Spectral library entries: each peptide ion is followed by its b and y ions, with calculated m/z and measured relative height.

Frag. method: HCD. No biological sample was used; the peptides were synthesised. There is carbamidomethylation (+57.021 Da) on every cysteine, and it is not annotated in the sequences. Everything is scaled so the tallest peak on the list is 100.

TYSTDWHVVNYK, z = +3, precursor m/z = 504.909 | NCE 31
624.804 | 100 <y10^2+>
147.113 | 74 <y1>
622.356 | 57 <y5>
759.415 | 55 <y6>
523.287 | 43 <y4>
473.251 | 40 <y7^2+>
265.118 | 36 <b2>
380.211 | 34 <y6^2+>
310.176 | 34 <y2>
424.219 | 30 <y3>
581.288 | 30 <y9^2+>
530.764 | 24 <y8^2+>
1060.521 | 16 <y8>
706.336 | 16 <y11^2+>
945.494 | 10 <y7>
352.150 | 9 <b3>
495.719 | 2 <b8^2+>
453.198 | 1 <b4>
1161.569 | 1 <y9>

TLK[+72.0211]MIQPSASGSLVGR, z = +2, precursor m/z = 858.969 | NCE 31
930.500 | 100 <y10>
415.255 | 55 <b3>
1058.559 | 35 <y11>
1171.643 | 26 <y12>
1302.683 | 20 <y13>
546.296 | 16 <b4>
175.119 | 11 <y1>
232.140 | 9 <y2>
675.378 | 7 <y7>
215.139 | 6 <b2>
659.380 | 5 <b5>
746.416 | 5 <y8>
1042.560 | 4 <b9>
833.448 | 3 <y9>
588.346 | 3 <y6>
787.438 | 3 <b6>
486.265 | 3 <b8^2+>
586.325 | 3 <y12^2+>
444.293 | 2 <y4>
531.325 | 2 <y5>
565.300 | 2 <b10^2+>
1502.800 | 2 <y14>
465.754 | 1 <y10^2+>
743.403 | 1 <b14^2+>
1129.592 | 1 <b10>
808.445 | 1 <y15^2+>
751.903 | 1 <y14^2+>
1485.798 | 1 <b14>
771.913 | 1 <b15^2+>

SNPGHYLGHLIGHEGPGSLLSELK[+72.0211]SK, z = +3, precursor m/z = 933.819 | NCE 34
434.261 | 100 <y3>
547.345 | 87 <y4>
385.185 | 85 <b7^2+>
234.145 | 66 <y2>
147.113 | 51 <y1>
1189.611 | 45 <b11>
876.504 | 41 <y7>
676.388 | 39 <y5>
1512.734 | 28 <b14>
1076.527 | 27 <b10>
1383.692 | 16 <b13>

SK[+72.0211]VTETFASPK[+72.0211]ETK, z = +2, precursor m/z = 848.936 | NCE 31
288.155 | 100 <b2>
674.372 | 57 <y5>
387.224 | 50 <b3>
979.509 | 44 <y8>
147.113 | 34 <y1>
832.441 | 33 <y7>
1080.557 | 30 <y9>
1310.647 | 25 <y11>
718.362 | 22 <b6>
761.404 | 15 <y6>
617.314 | 9 <b5>
490.258 | 9 <y8^2+>
1209.600 | 8 <y10>
577.319 | 7 <y4>
488.271 | 3 <b4>
1409.716 | 2 <y12>
377.203 | 2 <y3>
1023.499 | 1 <b9>

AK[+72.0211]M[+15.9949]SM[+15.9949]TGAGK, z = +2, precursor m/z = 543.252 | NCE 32
272.160 | 100 <b2>
507.733 | 78 <y9^2+>
814.343 | 65 <y8>
667.308 | 35 <y7>
204.134 | 25 <y2>
433.241 | 20 <y5>
332.193 | 16 <y4>
580.276 | 12 <y6>
275.171 | 12 <y3>
147.113 | 8 <y1>
506.228 | 6 <b4>
882.370 | 6 <b8>
470.199 | 2 <b9^2+>
407.675 | 2 <y8^2+>
327.135 | 2 <b5^2+>
419.196 | 1 <b3>

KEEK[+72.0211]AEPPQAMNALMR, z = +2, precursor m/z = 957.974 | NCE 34
1128.565 | 100 <y10>
1328.645 | 18 <y12>
1257.608 | 17 <y11>
787.383 | 16 <b6>
1031.512 | 12 <y9>
258.145 | 10 <b2>
564.786 | 8 <y10^2+>
175.119 | 8 <y1>
658.341 | 7 <b5>
1528.761 | 5 <y13>
387.187 | 5 <b3>
806.401 | 4 <y7>
587.304 | 3 <b4>
1657.804 | 3 <y14>
884.436 | 2 <b7>
735.364 | 2 <y6>
1109.547 | 2 <b9>
604.324 | 2 <y5>
934.460 | 2 <y8>
1786.846 | 1 <y15>
306.159 | 1 <y2>